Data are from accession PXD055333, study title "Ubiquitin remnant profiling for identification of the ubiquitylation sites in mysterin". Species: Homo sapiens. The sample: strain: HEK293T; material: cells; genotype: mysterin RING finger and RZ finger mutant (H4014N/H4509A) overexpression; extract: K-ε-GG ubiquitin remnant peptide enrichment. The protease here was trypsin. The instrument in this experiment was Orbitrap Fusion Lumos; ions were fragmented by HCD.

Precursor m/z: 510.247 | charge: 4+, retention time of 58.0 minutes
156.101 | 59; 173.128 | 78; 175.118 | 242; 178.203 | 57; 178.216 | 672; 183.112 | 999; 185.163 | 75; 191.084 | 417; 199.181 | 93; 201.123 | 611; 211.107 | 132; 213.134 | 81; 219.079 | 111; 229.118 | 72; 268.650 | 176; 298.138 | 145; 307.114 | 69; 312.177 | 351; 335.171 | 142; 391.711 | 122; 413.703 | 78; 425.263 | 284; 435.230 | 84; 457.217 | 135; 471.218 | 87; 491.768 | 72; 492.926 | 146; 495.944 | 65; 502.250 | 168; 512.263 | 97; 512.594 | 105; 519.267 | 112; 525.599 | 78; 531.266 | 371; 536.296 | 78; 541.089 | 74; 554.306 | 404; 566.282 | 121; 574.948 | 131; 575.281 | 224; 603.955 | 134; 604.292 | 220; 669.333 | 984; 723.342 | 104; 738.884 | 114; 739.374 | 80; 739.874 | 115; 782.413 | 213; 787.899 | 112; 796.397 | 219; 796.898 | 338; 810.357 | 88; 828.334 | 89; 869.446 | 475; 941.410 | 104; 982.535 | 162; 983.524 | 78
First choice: EVSMDDHK[GG]LSLDELHR 0.99
PTMs: a diglycine remnant of ubiquitin on K8
Theoretical neutral mass: 2036.9586 Da
Intensity explained: 66%
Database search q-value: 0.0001
From protein: Sodium/potassium-transporting ATPase subunit alpha-1 (ATP1A1, P05023)
Location: 38-53
Species: Homo sapiens
Precursor neutral mass: 2036.959 Da
Order taken from the database: E1-V2, D6-K8
Peak identities:
y1	175.118
int SM-CO	191.084
a2	201.123
b2-H2O	211.107
y3²⁺	213.134
int SM	219.079
b2	229.118
y4-H2O²⁺	268.650
b3-H2O	298.138
y2	312.177
y5²⁺	335.171
y6²⁺	391.711
y3	425.263
y7²⁺	435.230
b11³⁺	457.217
y8²⁺	491.768
y11³⁺	492.926
y12³⁺	531.266
y4-H2O	536.296
y4	554.306
y13³⁺	574.948
y13³⁺+i	575.281
y14³⁺	603.955
y14³⁺+i	604.292
y5	669.333
y11²⁺	738.884
y6	782.413
y12²⁺	796.397
y12²⁺+i	796.898
y7	869.446
y8	982.535